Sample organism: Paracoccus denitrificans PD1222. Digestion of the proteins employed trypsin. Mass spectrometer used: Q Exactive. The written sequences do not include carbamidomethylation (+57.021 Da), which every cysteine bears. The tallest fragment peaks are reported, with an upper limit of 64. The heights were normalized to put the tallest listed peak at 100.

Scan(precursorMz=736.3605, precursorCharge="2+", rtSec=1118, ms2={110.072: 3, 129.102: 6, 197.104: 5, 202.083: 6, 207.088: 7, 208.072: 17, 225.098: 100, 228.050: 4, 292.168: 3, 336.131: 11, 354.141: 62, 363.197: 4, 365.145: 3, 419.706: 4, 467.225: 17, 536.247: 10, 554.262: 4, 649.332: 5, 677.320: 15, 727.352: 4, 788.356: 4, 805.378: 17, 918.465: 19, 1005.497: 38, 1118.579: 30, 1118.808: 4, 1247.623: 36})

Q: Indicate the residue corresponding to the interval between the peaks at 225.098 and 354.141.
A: A gap of 129.043 fits glutamate (E), residue mass 129.043.

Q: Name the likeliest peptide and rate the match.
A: SHELSIQGQESTR (prob. 0.99)

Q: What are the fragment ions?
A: {"H immonium": 110.072, "a2": 197.104, "b2-H2O": 207.088, "b2": 225.098, "b3-H2O": 336.131, "b3": 354.141, "y3": 363.197, "b4": 467.225, "b5-H2O": 536.247, "b5": 554.262, "b6-H2O": 649.332, "y6": 677.320, "prec-H2O^2": 727.352, "y7-NH3": 788.356, "y7": 805.378, "y8": 918.465, "y9": 1005.497, "y10": 1118.579, "y11": 1247.623}

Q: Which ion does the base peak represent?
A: What appears at m/z 225.098 is b2, namely the first 2 residues (SH), charge 1+.